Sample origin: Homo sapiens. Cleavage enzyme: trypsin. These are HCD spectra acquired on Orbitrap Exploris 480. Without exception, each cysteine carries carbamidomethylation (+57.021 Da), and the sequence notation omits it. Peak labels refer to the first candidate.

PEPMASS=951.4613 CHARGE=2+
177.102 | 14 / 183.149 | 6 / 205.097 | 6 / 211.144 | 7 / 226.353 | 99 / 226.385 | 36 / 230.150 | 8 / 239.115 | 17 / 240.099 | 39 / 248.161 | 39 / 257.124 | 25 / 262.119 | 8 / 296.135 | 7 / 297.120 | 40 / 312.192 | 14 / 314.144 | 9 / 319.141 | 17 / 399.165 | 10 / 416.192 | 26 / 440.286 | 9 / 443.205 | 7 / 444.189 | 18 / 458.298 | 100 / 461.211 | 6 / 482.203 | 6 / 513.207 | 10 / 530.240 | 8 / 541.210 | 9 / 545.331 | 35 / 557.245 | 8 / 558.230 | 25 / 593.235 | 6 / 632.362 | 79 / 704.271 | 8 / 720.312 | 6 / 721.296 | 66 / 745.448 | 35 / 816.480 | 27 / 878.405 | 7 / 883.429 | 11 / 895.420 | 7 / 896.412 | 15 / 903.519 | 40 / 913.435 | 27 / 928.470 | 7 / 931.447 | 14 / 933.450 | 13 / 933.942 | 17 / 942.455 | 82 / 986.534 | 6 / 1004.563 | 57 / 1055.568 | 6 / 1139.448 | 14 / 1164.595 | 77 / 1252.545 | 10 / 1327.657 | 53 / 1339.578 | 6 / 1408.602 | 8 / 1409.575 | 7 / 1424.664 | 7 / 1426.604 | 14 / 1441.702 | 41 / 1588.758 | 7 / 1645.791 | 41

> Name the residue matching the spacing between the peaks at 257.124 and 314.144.
A gap of 57.020 fits glycine (G), residue mass 57.021.

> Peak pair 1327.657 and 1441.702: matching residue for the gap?
The match is asparagine (N): gap 114.045, residue mass 114.043.

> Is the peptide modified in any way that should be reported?
No, there is none to report.

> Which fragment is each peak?
177.102: GF-CO internal; 183.149: PL-CO internal; 205.097: GF internal; 211.144: PL internal; 230.150: y2-H2O; 239.115: b2-H2O; 240.099: b2-NH3; 248.161: y2; 257.124: b2; 262.119: FN internal; 296.135: b3-H2O; 297.120: b3-NH3; 312.192: PLT internal; 314.144: b3; 319.141: GFN internal; 440.286: y4-H2O; 443.205: b4-H2O; 444.189: b4-NH3; 458.298: y4; 461.211: b4; 482.203: GFNY internal; 545.331: y5; 557.245: b5-H2O; 558.230: b5-NH3; 632.362: y6; 720.312: b6-H2O; 721.296: b6-NH3; 745.448: y7; 816.480: y8; 903.519: y9; 942.455: precursor-H2O++; 1004.563: y10; 1164.595: y11; 1252.545: b11-H2O; 1327.657: y12; 1339.578: b12-H2O; 1424.664: y13-NH3; 1426.604: b13-H2O; 1441.702: y13; 1588.758: y14; 1645.791: y15

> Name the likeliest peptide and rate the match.
  QQGFNYCTSAISSPLTK (99%)

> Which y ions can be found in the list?
y2, y4, y5, y6, y7, y8, y9, y10, y11, y12, y13, y14 and y15.

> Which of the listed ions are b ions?
b2, b3 and b4.

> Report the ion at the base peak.
What appears at m/z 458.298 is y4, namely the last 4 residues (PLTK), charge 1+.